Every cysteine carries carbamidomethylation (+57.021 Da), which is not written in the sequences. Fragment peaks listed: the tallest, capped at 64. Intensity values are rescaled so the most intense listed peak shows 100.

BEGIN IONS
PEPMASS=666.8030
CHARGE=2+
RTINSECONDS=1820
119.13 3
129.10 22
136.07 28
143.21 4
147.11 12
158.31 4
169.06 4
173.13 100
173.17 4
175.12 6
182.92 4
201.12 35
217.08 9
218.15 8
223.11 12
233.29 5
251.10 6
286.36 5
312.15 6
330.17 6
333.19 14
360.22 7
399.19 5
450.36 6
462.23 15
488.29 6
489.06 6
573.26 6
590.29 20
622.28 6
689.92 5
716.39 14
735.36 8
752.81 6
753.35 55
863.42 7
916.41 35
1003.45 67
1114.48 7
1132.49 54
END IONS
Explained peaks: a2 173.13, y8 1003.45, y6 753.35, y9 1132.49, b2 201.12, y7 916.41, imm Y 136.07, y5 590.29, y4 462.23, y3 333.19, internal SY-CO 223.11, internal ES 217.08, y9-H2O 1114.48, b3-H2O 312.15, b3 330.17, y1 175.12, y5-NH3 573.26, internal SY 251.10, b4-H2O 399.19
First choice: SLESYYQETGR (firm, 99%)
Modifications: none
Molecular formula: C57H85N15O22
Precursor mass error: -5.9 ppm
Bond coverage: 8 of 10
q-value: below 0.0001
Protein: DNA helicase RecQ (Fjoh_0281, A5FNA4)
Protein positions: 315-325
Neutral mass: 1331.591 Da
Order not shown by the fragments: S1-L2, T9-G10

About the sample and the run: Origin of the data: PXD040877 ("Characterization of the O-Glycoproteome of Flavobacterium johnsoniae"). Sample source (organism): Flavobacterium johnsoniae UW101. The digesting enzyme was trypsin. Spectrometer: Orbitrap Fusion Lumos.